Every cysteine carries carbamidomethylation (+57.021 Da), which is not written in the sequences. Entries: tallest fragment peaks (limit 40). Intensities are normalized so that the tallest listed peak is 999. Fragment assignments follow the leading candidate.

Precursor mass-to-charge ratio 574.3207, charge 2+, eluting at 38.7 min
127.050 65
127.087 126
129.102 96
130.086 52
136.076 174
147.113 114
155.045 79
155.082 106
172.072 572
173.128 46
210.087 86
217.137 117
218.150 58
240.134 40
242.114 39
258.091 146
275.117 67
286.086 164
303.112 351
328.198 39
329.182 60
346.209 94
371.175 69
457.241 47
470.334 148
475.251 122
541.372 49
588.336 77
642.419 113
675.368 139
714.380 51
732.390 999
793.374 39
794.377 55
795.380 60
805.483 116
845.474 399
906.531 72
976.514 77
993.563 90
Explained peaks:
| m/z | ion |
|---|---|
| 147.11 | y1 +K |
| 470.33 | y4 +PLI |
| 541.37 | y5 +A |
| 642.42 | y6 +T |
| 805.48 | y7 +Y |
| 906.53 | y8 +T |
| 993.56 | y9 +S |
| 155.08 | b2 +GP |
| 242.11 | b3 +S |
| 129.10 | y1-18 |
| 130.09 | y1-17 |
| 127.09 | a2 |
| 136.08 | imm Y |
Matches:
#1 GPSTYTAPLIK 99%
Modifications: none
Chemical formula: C53H86N12O16
Theoretical neutral mass: 1146.6285 Da
Matched intensity: 24%
Source protein: Outer membrane porin (SMUL_0926, A0AA86AMI0)
Location: 330-340
Precursor neutral mass: 1146.627 Da

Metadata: The study covers Sulfurospirillum multivorans and Sulfurospirillum cavolei NBRC 109482. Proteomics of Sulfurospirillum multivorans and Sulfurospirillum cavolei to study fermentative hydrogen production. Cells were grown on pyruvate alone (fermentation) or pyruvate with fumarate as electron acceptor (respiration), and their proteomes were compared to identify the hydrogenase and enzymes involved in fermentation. Sample details: material: cells; extract: crude extract, short SDS gel cleanup. The proteins had been digested by trypsin. Spectra were acquired by HCD fragmentation; the instrument was Orbitrap Fusion.